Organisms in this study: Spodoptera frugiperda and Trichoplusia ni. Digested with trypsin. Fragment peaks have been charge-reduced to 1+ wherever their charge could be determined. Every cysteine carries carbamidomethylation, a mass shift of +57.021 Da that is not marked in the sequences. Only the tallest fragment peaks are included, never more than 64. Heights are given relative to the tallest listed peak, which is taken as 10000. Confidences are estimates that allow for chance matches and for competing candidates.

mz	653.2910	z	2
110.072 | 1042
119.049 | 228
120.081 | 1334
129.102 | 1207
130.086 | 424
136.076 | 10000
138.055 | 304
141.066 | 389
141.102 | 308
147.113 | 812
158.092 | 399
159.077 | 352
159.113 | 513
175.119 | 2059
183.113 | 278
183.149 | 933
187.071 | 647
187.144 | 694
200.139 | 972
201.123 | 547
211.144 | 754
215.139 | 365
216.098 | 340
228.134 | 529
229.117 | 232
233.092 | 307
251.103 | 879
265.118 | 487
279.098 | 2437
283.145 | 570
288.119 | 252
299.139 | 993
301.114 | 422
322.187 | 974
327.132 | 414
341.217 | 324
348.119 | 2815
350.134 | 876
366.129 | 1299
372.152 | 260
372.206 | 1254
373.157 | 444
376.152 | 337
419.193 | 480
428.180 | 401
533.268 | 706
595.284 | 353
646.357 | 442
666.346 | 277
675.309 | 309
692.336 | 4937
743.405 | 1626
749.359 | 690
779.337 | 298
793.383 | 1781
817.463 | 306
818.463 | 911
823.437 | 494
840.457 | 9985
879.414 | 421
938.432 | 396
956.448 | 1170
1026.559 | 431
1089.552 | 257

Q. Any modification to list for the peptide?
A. No modification to report.

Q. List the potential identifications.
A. ADYYTPSGEFR
Confidence: almost certain

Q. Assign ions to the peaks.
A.
y1: 175.119
y2: 322.187
y5: 595.284
y6: 692.336
y7: 793.383
y8: 956.448
b2: 187.071
b3: 350.134
y1-NH3: 158.092
y6-NH3: 675.309
y8-H2O: 938.432
a2: 159.077
int(YYT): 428.180
imm F: 120.081
imm Y: 136.076